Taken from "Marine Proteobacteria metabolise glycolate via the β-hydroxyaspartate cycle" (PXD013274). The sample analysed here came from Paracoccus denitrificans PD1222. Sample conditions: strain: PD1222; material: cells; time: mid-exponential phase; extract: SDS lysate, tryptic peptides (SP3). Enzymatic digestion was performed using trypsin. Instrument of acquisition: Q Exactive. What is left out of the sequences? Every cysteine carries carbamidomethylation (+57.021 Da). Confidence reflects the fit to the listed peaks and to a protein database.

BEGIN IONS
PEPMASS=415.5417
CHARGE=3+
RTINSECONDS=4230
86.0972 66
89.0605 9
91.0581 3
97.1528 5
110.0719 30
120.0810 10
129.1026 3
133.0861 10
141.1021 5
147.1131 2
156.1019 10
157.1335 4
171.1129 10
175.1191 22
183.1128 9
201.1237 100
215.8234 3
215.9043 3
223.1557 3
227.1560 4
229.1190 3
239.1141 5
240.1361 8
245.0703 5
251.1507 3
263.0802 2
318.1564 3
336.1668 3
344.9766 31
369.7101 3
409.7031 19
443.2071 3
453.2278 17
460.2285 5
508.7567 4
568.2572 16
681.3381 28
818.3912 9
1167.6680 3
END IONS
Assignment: DLPTHIDFMR
Conf.: confident, 99%
Modified residues: none; Molecular formula: C55H85N15O16S; Intensity explained: 72%; Bond coverage: 7 of 9; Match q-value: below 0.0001; Taxon: Paracoccus denitrificans; Neutral mass: 1243.603 Da
Fragment ions:
175.1191,y1 +R
453.2278,y3 +FM
568.2572,y4 +D
681.3381,y5 +I
818.3912,y6 +H
409.7031,y6²⁺
460.2285,y7²⁺ +T
508.7567,y8²⁺ +P
229.1190,b2 +DL
201.1237,a2
223.1557,int. HI-CO
239.1141,int. TH
251.1507,int. HI
318.1564,int. PTH-H2O
336.1668,int. PTH
86.0972,immonium L/I
110.0719,immonium H
120.0810,immonium F